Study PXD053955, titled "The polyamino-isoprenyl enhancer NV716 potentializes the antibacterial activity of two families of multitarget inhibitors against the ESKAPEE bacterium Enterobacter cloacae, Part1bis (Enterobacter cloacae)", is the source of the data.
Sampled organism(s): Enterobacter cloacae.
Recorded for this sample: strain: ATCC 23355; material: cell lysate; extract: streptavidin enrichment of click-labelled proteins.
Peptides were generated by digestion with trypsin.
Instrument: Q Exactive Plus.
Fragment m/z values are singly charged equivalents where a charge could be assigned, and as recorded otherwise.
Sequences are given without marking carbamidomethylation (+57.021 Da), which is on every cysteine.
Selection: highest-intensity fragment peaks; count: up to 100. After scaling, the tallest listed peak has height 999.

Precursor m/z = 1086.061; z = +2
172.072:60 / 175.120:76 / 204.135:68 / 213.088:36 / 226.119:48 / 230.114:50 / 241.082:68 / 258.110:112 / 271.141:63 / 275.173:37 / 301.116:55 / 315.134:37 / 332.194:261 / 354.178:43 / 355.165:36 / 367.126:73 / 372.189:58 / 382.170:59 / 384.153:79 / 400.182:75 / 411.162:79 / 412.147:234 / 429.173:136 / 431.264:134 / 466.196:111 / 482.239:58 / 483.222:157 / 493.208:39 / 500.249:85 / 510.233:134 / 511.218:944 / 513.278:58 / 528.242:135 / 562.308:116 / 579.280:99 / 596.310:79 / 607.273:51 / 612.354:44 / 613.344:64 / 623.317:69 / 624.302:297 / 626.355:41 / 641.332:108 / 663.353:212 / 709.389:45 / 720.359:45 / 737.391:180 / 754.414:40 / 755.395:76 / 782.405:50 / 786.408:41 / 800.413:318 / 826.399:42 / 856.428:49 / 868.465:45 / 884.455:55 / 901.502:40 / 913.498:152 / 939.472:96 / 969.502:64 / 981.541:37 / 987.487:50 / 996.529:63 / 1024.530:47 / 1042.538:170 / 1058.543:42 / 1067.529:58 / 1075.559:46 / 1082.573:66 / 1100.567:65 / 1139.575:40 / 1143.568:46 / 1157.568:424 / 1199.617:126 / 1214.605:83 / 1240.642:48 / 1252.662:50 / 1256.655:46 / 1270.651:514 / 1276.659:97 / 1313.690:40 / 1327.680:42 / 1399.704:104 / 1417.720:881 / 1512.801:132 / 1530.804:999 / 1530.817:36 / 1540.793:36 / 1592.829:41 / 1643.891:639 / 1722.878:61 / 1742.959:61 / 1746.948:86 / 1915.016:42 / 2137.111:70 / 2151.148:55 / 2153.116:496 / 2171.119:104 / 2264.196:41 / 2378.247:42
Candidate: QEGNVILFIDELHTMVGAGK
P(correct): 0.99
Competing matches: n/a
Mods: none; Chemical formula: C96H155N25O30S; Share of listed intensity explained: 68%; Observed mass: 2170.107 Da
Peak annotations: 204.135 y2 +GK | 275.173 y3 +A | 332.194 y4 +G | 431.264 y5 +V | 562.308 y6 +M | 663.353 y7 +T | 800.413 y8 +H | 913.498 y9 +L | 1042.538 y10 +E | 1157.568 y11 +D | 1270.651 y12 +I | 1417.720 y13 +F | 1530.804 y14 +L | 1643.891 y15 +I | 1742.959 y16 +V | 258.110 b2 +QE | 315.134 b3 +G | 429.173 b4 +N | 528.242 b5 +V | 641.332 b6 +I | 754.414 b7 +L | 782.405 y8-18 | 1024.530 y10-18 | 1399.704 y13-18 | 1512.801 y14-18 | 241.082 b2-17 | 411.162 b4-18 | 412.147 b4-17 | 510.233 b5-18 | 511.218 b5-17 | 623.317 b6-18 | 624.302 b6-17 | 737.391 b7-17 | 884.455 b8-17 | 230.114 a2 | 500.249 a5 | 2171.119 precursor | 172.072 internal GN | 271.141 internal GNV | 301.116 internal EGN | 400.182 internal EGNV